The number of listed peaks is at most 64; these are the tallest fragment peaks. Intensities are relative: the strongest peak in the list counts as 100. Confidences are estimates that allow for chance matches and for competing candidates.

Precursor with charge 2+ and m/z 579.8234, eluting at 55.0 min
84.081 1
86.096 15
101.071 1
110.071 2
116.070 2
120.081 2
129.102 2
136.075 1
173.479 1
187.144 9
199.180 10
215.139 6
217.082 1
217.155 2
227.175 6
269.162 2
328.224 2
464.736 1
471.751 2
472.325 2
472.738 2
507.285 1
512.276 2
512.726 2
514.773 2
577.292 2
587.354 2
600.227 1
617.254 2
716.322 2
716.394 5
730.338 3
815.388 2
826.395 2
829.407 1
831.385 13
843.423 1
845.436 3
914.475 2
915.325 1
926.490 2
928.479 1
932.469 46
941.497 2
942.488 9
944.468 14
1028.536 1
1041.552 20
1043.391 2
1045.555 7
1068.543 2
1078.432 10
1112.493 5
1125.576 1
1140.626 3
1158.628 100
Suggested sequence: ILSEEDRVVV [secure]
Elemental formula: C50H87N13O18; Calculated mass: 1157.6292 Da; Mass error: +2.6 ppm; Explained intensity: 38%; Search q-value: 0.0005; Protein match: Thioredoxin-like protein 4A (TXNL4A, P83876); Protein positions: 18-27; Organism: Homo sapiens; Observed mass: 1157.632 Da; Residues whose order the peaks leave open: none
Peak annotations:
84.081 1 unknown
86.096 15 imm. L/I
101.071 1 unknown
110.071 2 unknown
116.070 2 unknown
120.081 2 unknown
129.102 2 unknown
136.075 1 unknown
173.479 1 unknown
187.144 9 unknown
199.180 10 a_2
215.139 6 unknown
217.082 1 unknown
217.155 2 y_2
227.175 6 b_2
269.162 2 unknown
328.224 2 unknown
464.736 1 unknown
471.751 2 b_8^2
472.325 2 y_4
472.738 2 unknown
507.285 1 unknown
512.276 2 b_9-H2O^2
512.726 2 unknown
514.773 2 unknown
577.292 2 unknown
587.354 2 y_5
600.227 1 unknown
617.254 2 unknown
716.322 2 unknown
716.394 5 y_6
730.338 3 unknown
815.388 2 unknown
826.395 2 b_7-NH3
829.407 1 unknown
831.385 13 unknown
843.423 1 b_7
845.436 3 y_7
914.475 2 unknown
915.325 1 unknown
926.490 2 unknown
928.479 1 unknown
932.469 46 y_8
941.497 2 unknown
942.488 9 b_8
944.468 14 unknown
1028.536 1 unknown
1041.552 20 b_9
1043.391 2 unknown
1045.555 7 y_9
1068.543 2 unknown
1078.432 10 unknown
1112.493 5 unknown
1125.576 1 unknown
1140.626 3 unknown
1158.628 100 unknown

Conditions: Origin (species): Homo sapiens. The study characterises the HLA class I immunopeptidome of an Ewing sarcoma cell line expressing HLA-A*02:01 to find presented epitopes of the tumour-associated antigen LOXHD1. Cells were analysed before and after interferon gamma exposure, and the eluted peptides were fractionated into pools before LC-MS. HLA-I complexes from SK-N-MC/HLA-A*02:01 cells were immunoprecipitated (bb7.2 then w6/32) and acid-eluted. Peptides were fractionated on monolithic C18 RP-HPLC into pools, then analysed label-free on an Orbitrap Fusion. Conditions of this sample: run type: fraction series; strain: SK-N-MC expressing HLA-A*02:01; material: cells; health: Ewing sarcoma; treatment: untreated; extract: HLA class I peptides (bb7.2 immunoprecipitation); fraction: 8. The peptides were analyzed without enzymatic digestion. Recorded on Orbitrap Fusion.